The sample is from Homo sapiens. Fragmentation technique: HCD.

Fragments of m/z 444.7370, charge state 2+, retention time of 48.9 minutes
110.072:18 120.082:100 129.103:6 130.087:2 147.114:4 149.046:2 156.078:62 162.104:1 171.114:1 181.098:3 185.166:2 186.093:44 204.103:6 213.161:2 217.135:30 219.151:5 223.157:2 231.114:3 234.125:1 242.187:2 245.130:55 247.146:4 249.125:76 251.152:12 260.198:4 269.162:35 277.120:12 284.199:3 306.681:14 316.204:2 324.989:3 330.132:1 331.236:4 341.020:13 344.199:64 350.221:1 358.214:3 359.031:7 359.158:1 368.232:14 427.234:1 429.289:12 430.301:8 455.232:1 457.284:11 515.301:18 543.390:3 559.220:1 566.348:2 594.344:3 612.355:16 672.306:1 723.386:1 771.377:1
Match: FEPFVLH
How sure: high
Runners-up: none
Modified residues: none
Chemical formula: C45H61N9O10
Theoretical neutral mass: 887.4541 Da
Error: +6.0 ppm
Share of listed intensity explained: 78%
Source protein: tRNA wybutosine-synthesizing protein 3 homolog (TYW3, Q6IPR3)
Protein positions: 100-106
Taxon: Homo sapiens
Order not fixed by the main ion series: F1-E2
Fragment ions:
110.072 18 H immonium
120.082 100 F immonium
129.103 6 n/a
130.087 2 n/a
147.114 4 n/a
149.046 2 n/a
156.078 62 y1+
162.104 1 n/a
171.114 1 n/a
181.098 3 n/a
185.166 2 internal VL-CO
186.093 44 n/a
204.103 6 n/a
213.161 2 internal VL
217.135 30 internal PF-CO
219.151 5 internal FV-CO
223.157 2 n/a
231.114 3 n/a
234.125 1 n/a
242.187 2 n/a
245.130 55 internal PF
247.146 4 internal FV
249.125 76 a2+
251.152 12 y2-H2O+
260.198 4 n/a
269.162 35 y2+
277.120 12 b2+
284.199 3 n/a
306.681 14 y5++
316.204 2 n/a
324.989 3 n/a
330.132 1 n/a
331.236 4 n/a
341.020 13 n/a
344.199 64 internal PFV
350.221 1 y3-H2O+
358.214 3 n/a
359.031 7 n/a
359.158 1 n/a
368.232 14 y3+
427.234 1 n/a
429.289 12 n/a
430.301 8 n/a
455.232 1 n/a
457.284 11 internal PFVL
515.301 18 y4+
543.390 3 n/a
559.220 1 n/a
566.348 2 n/a
594.344 3 n/a
612.355 16 y5+
672.306 1 n/a
723.386 1 y6-H2O+
771.377 1 n/a